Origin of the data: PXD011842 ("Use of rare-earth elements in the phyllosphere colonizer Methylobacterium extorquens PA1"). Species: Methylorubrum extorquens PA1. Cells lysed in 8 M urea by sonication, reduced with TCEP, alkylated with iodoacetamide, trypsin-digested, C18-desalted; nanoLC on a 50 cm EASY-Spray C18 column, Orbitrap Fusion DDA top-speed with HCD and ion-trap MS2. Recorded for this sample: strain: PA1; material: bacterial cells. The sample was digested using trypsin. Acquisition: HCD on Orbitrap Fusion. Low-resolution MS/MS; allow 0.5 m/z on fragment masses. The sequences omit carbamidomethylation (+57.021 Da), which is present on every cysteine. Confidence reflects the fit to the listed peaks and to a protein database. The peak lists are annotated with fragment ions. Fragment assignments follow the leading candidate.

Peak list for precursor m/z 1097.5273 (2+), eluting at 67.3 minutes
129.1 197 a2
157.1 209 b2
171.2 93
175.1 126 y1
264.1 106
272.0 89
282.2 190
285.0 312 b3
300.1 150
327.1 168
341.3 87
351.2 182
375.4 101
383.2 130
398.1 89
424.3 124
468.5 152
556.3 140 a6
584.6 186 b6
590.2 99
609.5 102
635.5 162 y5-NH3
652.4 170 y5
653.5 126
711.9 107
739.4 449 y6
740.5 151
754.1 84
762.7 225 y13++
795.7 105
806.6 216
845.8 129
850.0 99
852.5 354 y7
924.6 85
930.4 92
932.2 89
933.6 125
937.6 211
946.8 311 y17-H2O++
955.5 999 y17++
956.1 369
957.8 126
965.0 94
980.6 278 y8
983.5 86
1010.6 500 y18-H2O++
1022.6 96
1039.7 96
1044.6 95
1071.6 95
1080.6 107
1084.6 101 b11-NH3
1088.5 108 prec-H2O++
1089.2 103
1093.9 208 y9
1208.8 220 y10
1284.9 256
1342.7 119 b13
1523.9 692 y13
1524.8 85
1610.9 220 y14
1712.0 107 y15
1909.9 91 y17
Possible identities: {"GVQPTTSPSMDIQISSNFER": "99%"}
Modifications: none; Chemical formula: C92H148N26O34S; Calculated mass: 2193.0372 Da; Mass error: +1.3 ppm; Explained intensity: 56%; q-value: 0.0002; Observed mass: 2193.040 Da; Order taken from the database: G1-V2, P4-T5, P8-M10, S16-E19